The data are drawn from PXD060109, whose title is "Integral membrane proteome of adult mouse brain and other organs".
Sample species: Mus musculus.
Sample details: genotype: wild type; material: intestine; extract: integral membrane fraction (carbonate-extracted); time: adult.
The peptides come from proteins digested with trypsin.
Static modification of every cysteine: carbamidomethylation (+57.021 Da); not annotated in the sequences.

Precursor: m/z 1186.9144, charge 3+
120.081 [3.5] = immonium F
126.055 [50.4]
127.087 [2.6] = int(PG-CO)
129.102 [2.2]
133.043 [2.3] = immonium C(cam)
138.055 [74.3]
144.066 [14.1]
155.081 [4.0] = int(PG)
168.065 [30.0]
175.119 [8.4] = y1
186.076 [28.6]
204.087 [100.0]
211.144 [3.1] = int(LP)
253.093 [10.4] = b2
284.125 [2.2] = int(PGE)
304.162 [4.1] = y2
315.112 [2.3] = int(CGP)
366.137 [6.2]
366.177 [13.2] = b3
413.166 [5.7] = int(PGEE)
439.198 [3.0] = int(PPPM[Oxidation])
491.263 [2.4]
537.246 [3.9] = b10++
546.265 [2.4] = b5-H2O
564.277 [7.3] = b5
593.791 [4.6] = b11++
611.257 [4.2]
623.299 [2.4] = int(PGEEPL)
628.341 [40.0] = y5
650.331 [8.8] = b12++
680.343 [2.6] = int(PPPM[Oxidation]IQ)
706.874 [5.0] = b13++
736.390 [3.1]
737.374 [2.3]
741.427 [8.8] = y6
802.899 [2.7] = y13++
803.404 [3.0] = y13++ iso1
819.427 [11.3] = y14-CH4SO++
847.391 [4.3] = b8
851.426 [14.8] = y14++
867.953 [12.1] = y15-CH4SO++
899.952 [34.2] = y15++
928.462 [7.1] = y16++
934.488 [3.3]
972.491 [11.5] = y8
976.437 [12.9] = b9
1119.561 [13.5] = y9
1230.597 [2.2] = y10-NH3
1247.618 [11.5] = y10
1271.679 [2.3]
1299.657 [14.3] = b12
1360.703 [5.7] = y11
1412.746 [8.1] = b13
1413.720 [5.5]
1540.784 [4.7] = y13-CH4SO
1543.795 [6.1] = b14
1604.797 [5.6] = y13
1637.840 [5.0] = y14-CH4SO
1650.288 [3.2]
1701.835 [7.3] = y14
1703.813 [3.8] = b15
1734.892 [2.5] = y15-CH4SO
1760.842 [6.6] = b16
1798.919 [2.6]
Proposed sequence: DHLPTPGEEPLILMCGPPPM[Oxidation]IQFACLPNLER
Certainty: 0.99
PTMs: oxidation on M20
Chemical formula: C157H248N40O46S4
Monoisotopic mass: 3557.7179 Da
Matched intensity: 52%
From protein: NADH-cytochrome b5 reductase 3 (Cyb5r3, Q9DCN2)
Neutral mass: 3557.721 Da
Residues whose order the peaks leave open: D1-H2, P4-T5, P6-E8, P19-M20, A24-C25, P27-L29